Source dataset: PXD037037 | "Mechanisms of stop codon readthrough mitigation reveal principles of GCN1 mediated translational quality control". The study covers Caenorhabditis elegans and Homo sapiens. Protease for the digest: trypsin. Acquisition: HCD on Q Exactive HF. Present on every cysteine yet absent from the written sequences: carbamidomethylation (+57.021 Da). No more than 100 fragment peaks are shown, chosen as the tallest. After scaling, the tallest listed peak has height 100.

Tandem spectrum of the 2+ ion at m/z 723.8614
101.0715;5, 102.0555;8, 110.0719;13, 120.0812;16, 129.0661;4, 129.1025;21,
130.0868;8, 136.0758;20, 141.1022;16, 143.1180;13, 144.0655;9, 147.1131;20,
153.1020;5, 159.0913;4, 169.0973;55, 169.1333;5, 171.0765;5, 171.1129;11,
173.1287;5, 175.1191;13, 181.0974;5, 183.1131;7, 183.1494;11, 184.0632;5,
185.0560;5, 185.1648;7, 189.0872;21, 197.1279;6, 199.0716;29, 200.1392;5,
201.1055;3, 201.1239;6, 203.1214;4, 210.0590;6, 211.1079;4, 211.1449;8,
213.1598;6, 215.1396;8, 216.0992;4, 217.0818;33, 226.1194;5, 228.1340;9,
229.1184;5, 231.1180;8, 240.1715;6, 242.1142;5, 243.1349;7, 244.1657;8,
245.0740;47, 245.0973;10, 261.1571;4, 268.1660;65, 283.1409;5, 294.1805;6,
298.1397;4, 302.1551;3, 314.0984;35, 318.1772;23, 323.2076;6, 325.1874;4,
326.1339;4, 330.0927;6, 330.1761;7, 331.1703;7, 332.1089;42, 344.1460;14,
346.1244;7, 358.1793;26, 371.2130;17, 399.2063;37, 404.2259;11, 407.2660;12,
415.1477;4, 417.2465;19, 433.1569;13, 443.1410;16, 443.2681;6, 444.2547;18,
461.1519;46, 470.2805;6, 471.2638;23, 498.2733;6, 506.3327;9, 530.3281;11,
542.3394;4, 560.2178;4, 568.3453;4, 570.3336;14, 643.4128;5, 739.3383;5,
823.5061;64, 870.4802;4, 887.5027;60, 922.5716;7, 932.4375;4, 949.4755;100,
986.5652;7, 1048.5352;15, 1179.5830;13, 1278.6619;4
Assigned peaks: y1 +K 147.1131 | y2 +N 261.1571 | y3 +G 318.1772 | y4 +V 417.2465 | y5 +L 530.3281 | y6 +I 643.4128 | y8 +PM(ox) 887.5027 | y8^2 444.2547 | y9 +V 986.5652 | b2 +DT 217.0818 | b3 +D 332.1089 | b4 +E 461.1519 | b5 +V 560.2178 | y1-H2O 129.1025 | y1-NH3 130.0868 | y8-CH4SO 823.5061 | y8-NH3 870.4802 | y9-CH4SO 922.5716 | b2-H2O 199.0716 | b3-H2O 314.0984 | b4-H2O 443.1410 | a2 189.0872 | a4 433.1569 | int(DEV-H2O) 326.1339 | int(DEV) 344.1460 | int(TDE) 346.1244 | int(PM(ox)I) 358.1793 | int(PM(ox)IL) 471.2638 | int(PM(ox)ILV) 570.3336 | E immonium 102.0555
Peptide matches:
- DTDEVPM(ox)ILVGNK - 85%
- DTDEVP(ox)MILVGNK - 10%
PTMs: oxidation on M7
Chemical formula: C61H103N15O23S
Share of listed intensity explained: 44%
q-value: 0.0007
From protein: Ras-related protein Rap-1 (rap-1, Q18246)